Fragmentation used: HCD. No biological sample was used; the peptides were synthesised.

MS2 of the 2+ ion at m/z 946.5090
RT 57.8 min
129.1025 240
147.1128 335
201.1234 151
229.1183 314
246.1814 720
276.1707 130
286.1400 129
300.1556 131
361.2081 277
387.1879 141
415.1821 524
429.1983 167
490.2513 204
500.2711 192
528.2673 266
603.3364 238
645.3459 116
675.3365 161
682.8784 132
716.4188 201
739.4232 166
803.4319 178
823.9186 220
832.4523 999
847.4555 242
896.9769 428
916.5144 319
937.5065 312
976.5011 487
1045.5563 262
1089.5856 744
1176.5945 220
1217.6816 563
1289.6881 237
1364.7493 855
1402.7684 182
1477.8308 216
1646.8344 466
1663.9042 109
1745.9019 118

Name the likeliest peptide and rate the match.
VEGEIFKLEMLLEDVK - 0.99

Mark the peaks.
ion	m/z
y1	147.1128
y2	246.1814
y3	361.2081
y4	490.2513
y5	603.3364
y6	716.4188
y7	847.4555
y8	976.5011
y9	1089.5856
y10	1217.6816
y11	1364.7493
y11++	682.8784
y12	1477.8308
y12++	739.4232
y14	1663.9042
y14++	832.4523
y15++	896.9769
b2	229.1183
b3	286.1400
b4	415.1821
b5	528.2673
b6	675.3365
b7	803.4319
b8	916.5144
b9	1045.5563
b10	1176.5945
b11	1289.6881
b11++	645.3459
b12	1402.7684
b14	1646.8344
b14++	823.9186
b15	1745.9019
y1-H2O	129.1025
a2	201.1234
a4	387.1879
a5	500.2711
prec-H2O++	937.5065
int(FK)	276.1707
int(GEI)	300.1556
int(EGEI)	429.1983

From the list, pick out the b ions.
b2, b3, b4, b5, b6, b7, b8, b9, b10, b11, b12, b14 and b15.

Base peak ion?
The annotation at m/z 832.4523 is y14++, which stands for the last 14 residues (GEIFKLEMLLEDVK), charge 2+.

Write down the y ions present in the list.
y1, y2, y3, y4, y5, y6, y7, y8, y9, y10, y11, y12, y14 and y15.